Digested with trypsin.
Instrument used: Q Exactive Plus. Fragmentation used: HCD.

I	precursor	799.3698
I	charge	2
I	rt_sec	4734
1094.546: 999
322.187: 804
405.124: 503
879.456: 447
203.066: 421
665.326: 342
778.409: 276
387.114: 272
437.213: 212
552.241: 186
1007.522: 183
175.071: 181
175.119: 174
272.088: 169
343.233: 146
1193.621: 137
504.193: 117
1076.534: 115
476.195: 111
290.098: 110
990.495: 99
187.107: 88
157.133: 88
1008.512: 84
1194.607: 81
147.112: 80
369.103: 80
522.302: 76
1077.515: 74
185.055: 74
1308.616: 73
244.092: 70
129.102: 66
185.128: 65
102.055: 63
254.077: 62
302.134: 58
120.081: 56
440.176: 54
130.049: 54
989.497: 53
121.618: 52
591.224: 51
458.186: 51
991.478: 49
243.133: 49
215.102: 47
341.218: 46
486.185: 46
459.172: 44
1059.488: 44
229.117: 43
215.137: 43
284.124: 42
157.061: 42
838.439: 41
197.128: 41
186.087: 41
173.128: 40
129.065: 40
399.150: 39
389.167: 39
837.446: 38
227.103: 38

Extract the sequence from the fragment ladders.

Precursor at m/z 799.3698 and 2+, hence neutral mass 1596.725 Da.

Here is the y series, read from the C-terminus and starting from water plus a proton (19.018):
y1 175.119: +156.101 = R
y2 322.187: +147.068 = F
y3 437.213: +115.026 = D
y4 552.241: +115.028 = D
y5 665.326: +113.085 = L/I
y6 778.409: +113.083 = L/I
y7 879.456: +101.047 = T
y8 1007.522: +128.066 = Q
y9 1094.546: +87.024 = S
y10 1193.621: +99.075 = V
Intact peptide (MH+) less the final y ion: 404.11 = residues left unassigned

Start at 1.007 (a proton) and follow the b series from the N-terminus:
b2 203.066: +202.059 = a gap that fits A + M, or D + S (order open)
b3 290.098: +87.032 = S
b4 405.124: +115.026 = D
b5 504.193: +99.069 = V
b6 591.224: +87.031 = S

What the steps support is {202.059}SDVSQTLLDDFR; they leave the rest open. Each L may be isoleucine.

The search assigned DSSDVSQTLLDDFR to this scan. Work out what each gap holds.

The gap of 202.059 is DS, calculated 202.059.
Its calculated mass is 1596.727 Da, and the precursor gives 1596.725.

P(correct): 99%
Marked peaks: {"120.08": "Imm-F", "175.07": "a2", "175.12": "y1", "185.06": "b2-H2O", "187.11": "internal VS", "197.13": "internal TL-H2O", "203.07": "b2", "215.10": "internal DV", "215.14": "internal TL", "229.12": "internal LD", "272.09": "b3-H2O", "284.12": "internal SDV-H2O", "290.10": "b3", "302.13": "internal SDV", "322.19": "y2", "387.11": "b4-H2O", "389.17": "internal SSDV", "405.12": "b4", "437.21": "y3", "476.20": "a5", "486.19": "b5-H2O", "504.19": "b5", "552.24": "y4", "591.22": "b6", "665.33": "y5", "778.41": "y6", "879.46": "y7", "989.50": "y8-H2O", "990.50": "y8-NH3", "1007.52": "y8", "1076.53": "y9-H2O", "1077.52": "y9-NH3", "1094.55": "y9", "1193.62": "y10"}